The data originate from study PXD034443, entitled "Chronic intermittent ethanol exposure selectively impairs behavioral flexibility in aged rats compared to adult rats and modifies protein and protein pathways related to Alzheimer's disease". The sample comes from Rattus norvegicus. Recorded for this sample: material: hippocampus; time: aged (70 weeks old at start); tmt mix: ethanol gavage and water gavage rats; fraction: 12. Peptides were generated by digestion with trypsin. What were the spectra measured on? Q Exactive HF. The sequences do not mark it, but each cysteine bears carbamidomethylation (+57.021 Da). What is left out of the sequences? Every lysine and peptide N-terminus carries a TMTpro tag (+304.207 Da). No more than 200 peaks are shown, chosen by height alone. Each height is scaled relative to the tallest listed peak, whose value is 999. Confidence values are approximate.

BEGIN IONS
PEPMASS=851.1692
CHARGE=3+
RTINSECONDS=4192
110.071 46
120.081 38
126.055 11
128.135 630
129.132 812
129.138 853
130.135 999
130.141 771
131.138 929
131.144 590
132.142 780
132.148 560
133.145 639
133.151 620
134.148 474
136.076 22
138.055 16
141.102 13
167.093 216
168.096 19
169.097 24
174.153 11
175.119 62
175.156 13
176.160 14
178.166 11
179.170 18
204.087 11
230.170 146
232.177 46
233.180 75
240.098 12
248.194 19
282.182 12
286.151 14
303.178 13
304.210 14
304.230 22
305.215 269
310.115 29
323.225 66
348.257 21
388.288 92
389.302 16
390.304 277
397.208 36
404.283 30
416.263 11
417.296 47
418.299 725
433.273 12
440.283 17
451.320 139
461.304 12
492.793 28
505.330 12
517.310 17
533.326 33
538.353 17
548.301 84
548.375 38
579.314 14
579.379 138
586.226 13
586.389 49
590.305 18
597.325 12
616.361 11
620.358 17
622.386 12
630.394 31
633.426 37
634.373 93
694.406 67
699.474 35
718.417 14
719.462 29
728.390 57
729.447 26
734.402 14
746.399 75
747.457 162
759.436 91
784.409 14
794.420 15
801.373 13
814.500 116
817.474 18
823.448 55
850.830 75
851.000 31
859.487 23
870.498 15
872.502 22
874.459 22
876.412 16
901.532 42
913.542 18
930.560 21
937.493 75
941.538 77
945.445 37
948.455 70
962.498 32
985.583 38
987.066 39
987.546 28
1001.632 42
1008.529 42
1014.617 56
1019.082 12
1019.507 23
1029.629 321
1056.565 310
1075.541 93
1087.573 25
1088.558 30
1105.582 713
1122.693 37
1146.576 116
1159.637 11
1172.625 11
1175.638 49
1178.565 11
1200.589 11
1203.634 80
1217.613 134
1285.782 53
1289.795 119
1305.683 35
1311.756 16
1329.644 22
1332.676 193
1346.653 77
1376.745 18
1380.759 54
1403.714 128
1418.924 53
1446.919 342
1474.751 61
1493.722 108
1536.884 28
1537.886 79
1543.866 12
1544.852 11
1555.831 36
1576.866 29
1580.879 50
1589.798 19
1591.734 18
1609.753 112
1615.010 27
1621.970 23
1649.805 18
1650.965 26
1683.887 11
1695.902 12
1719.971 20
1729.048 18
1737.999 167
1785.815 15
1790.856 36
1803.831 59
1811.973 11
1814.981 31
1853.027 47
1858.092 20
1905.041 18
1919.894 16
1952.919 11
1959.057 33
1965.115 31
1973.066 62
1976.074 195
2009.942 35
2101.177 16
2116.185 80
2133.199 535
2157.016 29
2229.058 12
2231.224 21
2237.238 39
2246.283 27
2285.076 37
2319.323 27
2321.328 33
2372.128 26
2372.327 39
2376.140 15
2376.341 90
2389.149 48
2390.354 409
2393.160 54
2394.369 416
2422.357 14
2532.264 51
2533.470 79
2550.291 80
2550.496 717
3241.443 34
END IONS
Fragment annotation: 451.320: y1, 579.379: y2, 694.406: y3, 823.448: y4, 937.493: y5, 1008.529: y6, 1105.582: y7, 1537.886: y8, 1650.965: y9, 1737.999: y10, 1853.027: y11, 1019.082: y13++, 418.299: b1, 586.389: b3, 699.474: b4, 814.500: b5, 901.532: b6, 1014.617: b7, 1446.919: b8, 1615.010: b10, 1729.048: b11, 1858.092: b12, 987.066: b13++, 2101.177: b14, 1087.573: y7-H2O, 1088.558: y7-NH3, 817.474: y9-NH3++, 2116.185: y14-H2O, 390.304: a1, 1418.924: a8, 282.182: internal PAL, 397.208: internal PALD, 597.325: internal PALDSL, 633.426: internal SLK, 305.215: intact tag, 128.135: reporter, 129.132: reporter, 129.138: reporter, 130.135: reporter, 130.141: reporter, 131.138: reporter, 131.144: reporter, 132.142: reporter, 132.148: reporter, 133.145: reporter, 133.151: reporter, 134.148: reporter
Best candidate: IPALDSLKPANEDQK
P(correct): 0.99
Not ruled out: n/a
PTMs: only the fixed ones | Calculated mass: 2550.4839 Da | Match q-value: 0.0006 | From protein: 60 kDa heat shock protein, mitochondrial (Hspd1, P63039) | Location: 448-462 | Species: Rattus norvegicus | Termini: one end was not made by the enzyme | Order not fixed by the main ion series: none